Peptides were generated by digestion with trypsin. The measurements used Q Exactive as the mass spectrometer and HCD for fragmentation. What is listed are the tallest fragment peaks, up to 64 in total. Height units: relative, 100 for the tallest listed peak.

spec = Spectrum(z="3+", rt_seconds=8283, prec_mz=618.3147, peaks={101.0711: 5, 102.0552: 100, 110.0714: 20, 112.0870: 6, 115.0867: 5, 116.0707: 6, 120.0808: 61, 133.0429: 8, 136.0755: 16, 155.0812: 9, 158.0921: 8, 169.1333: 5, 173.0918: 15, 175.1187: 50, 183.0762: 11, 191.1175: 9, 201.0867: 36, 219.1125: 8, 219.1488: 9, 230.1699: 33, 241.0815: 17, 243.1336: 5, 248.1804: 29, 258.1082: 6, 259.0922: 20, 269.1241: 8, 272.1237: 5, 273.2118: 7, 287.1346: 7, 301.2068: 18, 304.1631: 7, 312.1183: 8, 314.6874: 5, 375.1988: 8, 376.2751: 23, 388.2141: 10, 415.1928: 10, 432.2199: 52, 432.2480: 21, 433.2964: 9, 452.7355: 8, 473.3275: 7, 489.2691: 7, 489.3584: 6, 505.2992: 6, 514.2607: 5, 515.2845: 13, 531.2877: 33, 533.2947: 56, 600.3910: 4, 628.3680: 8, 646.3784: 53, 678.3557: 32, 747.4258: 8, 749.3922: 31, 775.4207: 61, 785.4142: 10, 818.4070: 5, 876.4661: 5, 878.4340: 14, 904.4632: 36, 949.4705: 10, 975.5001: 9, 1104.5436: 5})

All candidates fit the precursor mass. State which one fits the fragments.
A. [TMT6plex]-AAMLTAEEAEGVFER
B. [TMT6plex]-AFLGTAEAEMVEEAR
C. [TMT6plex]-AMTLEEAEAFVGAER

C ([TMT6plex]-AMTLEEAEAFVGAER).

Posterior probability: 99%
Peak labels:
Imm-E: 102.0552
Imm-R-NH3: 112.0870
Imm-F: 120.0808
y1-NH3: 158.0921
int EA-CO: 173.0918
y1: 175.1187
int EA-H2O: 183.0762
int AF-CO: 191.1175
int EA: 201.0867
int AF: 219.1125
intact tag: 230.1699
int EE-H2O: 241.0815
int LE: 243.1336
int GAE: 258.1082
int EE: 259.0922
int AEA: 272.1237
a1: 273.2118
y2-NH3: 287.1346
b1: 301.2068
y2: 304.1631
y3: 375.1988
y4-NH3: 415.1928
y4: 432.2199
b2: 432.2480
a3: 505.2992
y5-NH3: 514.2607
b3-H2O: 515.2845
y5: 531.2877
b3: 533.2947
b4-H2O: 628.3680
b4: 646.3784
y6: 678.3557
a5: 747.4258
y7: 749.3922
b5: 775.4207
a6: 876.4661
y8: 878.4340
b6: 904.4632
y9: 949.4705
b7: 975.5001
b8: 1104.5436